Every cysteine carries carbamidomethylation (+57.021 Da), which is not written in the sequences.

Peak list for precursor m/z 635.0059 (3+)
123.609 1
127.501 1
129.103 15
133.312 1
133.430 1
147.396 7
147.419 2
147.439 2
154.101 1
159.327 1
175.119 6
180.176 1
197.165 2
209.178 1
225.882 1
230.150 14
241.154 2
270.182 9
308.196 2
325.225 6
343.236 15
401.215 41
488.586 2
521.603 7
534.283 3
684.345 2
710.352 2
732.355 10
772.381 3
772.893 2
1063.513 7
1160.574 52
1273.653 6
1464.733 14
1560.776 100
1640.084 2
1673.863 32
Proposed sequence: TKLPPNADLSRPPDPER
Confidence: fairly confident, 90%
Mods: none
Elemental formula: C82H135N25O27
Calculated monoisotopic mass: 1901.9959 Da
Error: -0.0 ppm
Bond coverage: 5 of 16
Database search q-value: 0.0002
Precursor neutral mass: 1901.996 Da
Residues the ladder does not order: T1-K2, P4-R11, P12-D14, P15-E16
Matched peaks:
y14+ 1560.78
y3+ 401.22
y15+ 1673.86
b3+ 343.24
b2+ 230.15
b3-H2O+ 325.23
y1+ 175.12
y14-NH3++ 772.38
internal-LPP 308.20
y6+ 710.35

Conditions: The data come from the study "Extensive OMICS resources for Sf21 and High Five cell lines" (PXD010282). Species listed for the study: Spodoptera frugiperda and Trichoplusia ni. Experimental condition: strain: High Five; material: cells; extract: tryptic peptides, high pH reversed-phase prefractionated; method: MaxQuant Andromeda peak list, HCD FTMS. The peptides result from digestion with trypsin. Fragments with a clear isotope pattern were recalculated as singly charged ions.